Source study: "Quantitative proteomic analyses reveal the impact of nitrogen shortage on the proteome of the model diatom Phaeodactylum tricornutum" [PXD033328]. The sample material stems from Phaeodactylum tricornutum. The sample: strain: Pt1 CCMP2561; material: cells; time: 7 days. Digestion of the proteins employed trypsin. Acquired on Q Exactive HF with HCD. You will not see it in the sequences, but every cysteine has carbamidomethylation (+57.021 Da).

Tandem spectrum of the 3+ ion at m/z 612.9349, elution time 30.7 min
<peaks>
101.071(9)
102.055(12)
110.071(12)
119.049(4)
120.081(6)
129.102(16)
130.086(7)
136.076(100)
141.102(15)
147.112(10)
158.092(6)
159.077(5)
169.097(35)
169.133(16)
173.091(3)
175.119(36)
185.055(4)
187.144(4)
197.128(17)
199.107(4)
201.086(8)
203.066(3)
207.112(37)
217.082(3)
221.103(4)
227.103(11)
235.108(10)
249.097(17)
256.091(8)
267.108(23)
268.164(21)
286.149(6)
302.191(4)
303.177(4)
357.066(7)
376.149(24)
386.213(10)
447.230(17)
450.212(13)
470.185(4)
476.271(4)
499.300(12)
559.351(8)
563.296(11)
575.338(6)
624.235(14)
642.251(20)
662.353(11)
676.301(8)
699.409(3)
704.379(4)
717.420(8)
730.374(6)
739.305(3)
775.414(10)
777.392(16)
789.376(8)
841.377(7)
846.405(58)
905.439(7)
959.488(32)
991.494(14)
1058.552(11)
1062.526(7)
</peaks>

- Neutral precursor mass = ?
  With 1.00728 as the proton mass, (m/z − 1.00728) × 3 = 1835.783 Da.

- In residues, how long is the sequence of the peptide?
  A total of 14 residues.

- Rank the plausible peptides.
  EHPYDPEQDYIM[+15.9949]QR
Chance of being right: 0.99

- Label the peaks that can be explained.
  175.12 [y1], 303.18 [y2], 450.21 [y3], 563.30 [y4], 267.11 [b2], 642.25 [b5], 739.31 [b6], 158.09 [y1-NH3], 286.15 [y2-NH3], 386.21 [y3-CH4SO], 499.30 [y4-CH4SO], 777.39 [y6-CH4SO], 249.10 [b2-H2O], 624.24 [b5-H2O], 102.06 [a1], 376.15 [internal-PYD], 470.19 [internal-DPEQ], 101.07 [imm(Q)], 110.07 [imm(H)], 136.08 [imm(Y)]
Looks chimeric with: APVIGLNDSGGAR, 2+, precursor 613.83. Ions: 169.10 [b2], 268.16 [b3], 447.23 [y5], 676.30 [y7], 846.41 [y9], 959.49 [y10], 1058.55 [y11]